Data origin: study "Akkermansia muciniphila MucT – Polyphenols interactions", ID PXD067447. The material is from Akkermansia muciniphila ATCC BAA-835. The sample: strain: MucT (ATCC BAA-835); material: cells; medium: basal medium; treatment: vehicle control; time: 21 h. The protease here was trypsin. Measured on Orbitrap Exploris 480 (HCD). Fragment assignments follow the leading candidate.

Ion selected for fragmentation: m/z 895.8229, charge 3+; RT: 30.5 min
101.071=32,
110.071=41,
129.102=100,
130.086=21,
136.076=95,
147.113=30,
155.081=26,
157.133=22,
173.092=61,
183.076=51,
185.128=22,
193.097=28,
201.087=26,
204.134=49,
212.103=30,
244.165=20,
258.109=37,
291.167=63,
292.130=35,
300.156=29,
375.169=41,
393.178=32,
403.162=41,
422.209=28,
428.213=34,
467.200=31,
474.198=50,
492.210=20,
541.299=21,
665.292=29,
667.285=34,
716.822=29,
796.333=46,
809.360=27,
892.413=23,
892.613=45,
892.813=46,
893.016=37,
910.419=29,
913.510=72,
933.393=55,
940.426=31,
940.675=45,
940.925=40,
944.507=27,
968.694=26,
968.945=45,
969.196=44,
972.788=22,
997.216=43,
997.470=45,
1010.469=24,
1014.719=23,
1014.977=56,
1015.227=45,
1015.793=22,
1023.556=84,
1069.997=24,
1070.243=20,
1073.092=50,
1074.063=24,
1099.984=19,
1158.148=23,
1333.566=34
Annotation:
y1+ +K: 147.113
y2+ +P: 244.165
y9+: 944.507
y18++: 913.510
y20++ +GY: 1023.556
y21++ +V: 1073.092
y23++ +GL: 1158.148
b2+ +IA: 185.128
b3+ +D: 300.156
b5+ +AG: 428.213
b6+ +L: 541.299
y1-H2O+: 129.102
y1-NH3+: 130.086
a2+: 157.133
internal ADA: 258.109
internal YPN: 375.169
imm Y: 136.076
What it could be:
* IADAGLVGYPNAGKSTLLGDISEAKPK (prob. 90%)
Chemical formula: C119H197N31O39; Theoretical neutral mass: 2684.4385 Da; Share of listed intensity explained: 30%; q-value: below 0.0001; Protein: GTPase Obg (obg, B2UQ30)